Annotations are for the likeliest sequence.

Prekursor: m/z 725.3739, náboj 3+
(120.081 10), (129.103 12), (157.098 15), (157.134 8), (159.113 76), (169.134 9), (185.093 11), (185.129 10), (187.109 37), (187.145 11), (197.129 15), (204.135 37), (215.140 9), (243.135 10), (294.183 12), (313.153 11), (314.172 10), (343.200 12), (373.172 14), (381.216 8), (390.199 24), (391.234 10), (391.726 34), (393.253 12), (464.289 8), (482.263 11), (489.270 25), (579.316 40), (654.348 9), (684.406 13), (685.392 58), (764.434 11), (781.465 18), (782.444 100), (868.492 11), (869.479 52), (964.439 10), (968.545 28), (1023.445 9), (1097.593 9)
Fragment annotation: {"204.135": "y2", "390.199": "y4", "489.270": "y5", "685.392": "y7", "343.200": "y7(2+)", "782.444": "y8", "391.726": "y8(2+)", "869.479": "y9", "968.545": "y10", "1097.593": "y11", "187.109": "b2", "964.439": "b10", "129.103": "y1-H2O", "373.172": "y4-NH3", "654.348": "y13-NH3(2+)", "313.153": "b4-H2O", "159.113": "a2", "157.098": "int(SP-CO)", "169.134": "int(PV-CO)", "185.093": "int(SP)", "197.129": "int(PV)", "215.140": "int(LE-CO)", "243.135": "int(LE)", "294.183": "int(PPV)", "381.216": "int(VSPP)", "393.253": "int(PPVV)", "464.289": "int(PPVVA)", "482.263": "int(PVVAN(deam))", "579.316": "int(PPVVAN(deam))", "120.081": "imm. F"}
Assignment: SVSGLDSFGNLEVSPPVVAN(deam)GK [high]
Modified residues: deamidation on N20
Chemical formula: C95H152N24O34
Precursor mass error: +4.4 ppm
Matched intensity: 87%
Source protein: Protein-arginine deiminase type-3 (PADI3, Q9ULW8)
Stretches of unproven order: S1-V2, S3-N10, P16-V17, A19-N20, G21-K22

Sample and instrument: Sample from Homo sapiens. Proteolysis was carried out with trypsin. The experiment used HCD for fragmentation.